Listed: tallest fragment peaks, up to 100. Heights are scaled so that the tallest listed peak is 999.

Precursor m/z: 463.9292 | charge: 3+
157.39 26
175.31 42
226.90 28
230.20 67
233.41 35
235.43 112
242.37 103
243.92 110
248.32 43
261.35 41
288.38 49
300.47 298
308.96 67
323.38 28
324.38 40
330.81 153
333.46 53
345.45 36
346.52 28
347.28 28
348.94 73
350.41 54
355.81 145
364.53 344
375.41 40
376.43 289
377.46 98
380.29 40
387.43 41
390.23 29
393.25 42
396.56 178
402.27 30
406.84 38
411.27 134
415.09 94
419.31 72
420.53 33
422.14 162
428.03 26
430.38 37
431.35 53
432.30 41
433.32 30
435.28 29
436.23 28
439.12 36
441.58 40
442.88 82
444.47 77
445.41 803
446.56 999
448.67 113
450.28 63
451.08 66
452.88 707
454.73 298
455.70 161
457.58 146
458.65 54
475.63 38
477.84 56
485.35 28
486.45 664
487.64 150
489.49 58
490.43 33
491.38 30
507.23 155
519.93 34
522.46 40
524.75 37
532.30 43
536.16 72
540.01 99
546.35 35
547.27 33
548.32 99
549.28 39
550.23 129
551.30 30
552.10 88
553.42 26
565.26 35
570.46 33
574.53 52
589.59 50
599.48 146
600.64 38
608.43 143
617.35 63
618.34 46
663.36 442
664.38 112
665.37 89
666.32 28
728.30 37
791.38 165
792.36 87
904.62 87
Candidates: {"K[+229.1629]QLQDEMLR": "85%", "another sequence or form": "15%"}
Modifications: a TMT 6/10/11-plex tag on K1; Chemical formula: C56[13C]4H105N16[15N]O18S; Calculated monoisotopic mass: 1388.7649 Da; Precursor error: +0.6 ppm; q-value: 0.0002; Protein: Prelamin-A/C (Lmna, P48678); Precursor neutral mass: 1388.766 Da; Order not shown by the fragments: K1-Q2
Annotation: 175.31: y1+; 288.38: y2+; 419.31: y3+; 548.32: y4+; 663.36: y5+; 791.38: y6+; 396.56: y6++; 904.62: y7+; 452.88: y7++; 243.92: b2++; 599.48: b3+; 300.47: b3++; 364.53: b4++; 422.14: b5++; 552.10: b7++; 608.43: b8++; 486.45: b2+ or b6++; 549.28: y4+ 13C; 600.64: b3+ 13C; 664.38: y5+ 13C; 792.36: y6+ 13C

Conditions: Sample source (organism): Mus musculus. Recorded for this sample: strain: C2C12; material: myoblast cells; treatment: APEX-galectin-1 proximity labeling; extract: streptavidin enrichment of biotinylated proteins. Enzyme used for proteolysis: trypsin. Fragmentation: CID; instrument: Orbitrap Fusion. Fragments were measured at unit resolution, so match them within 0.5 m/z.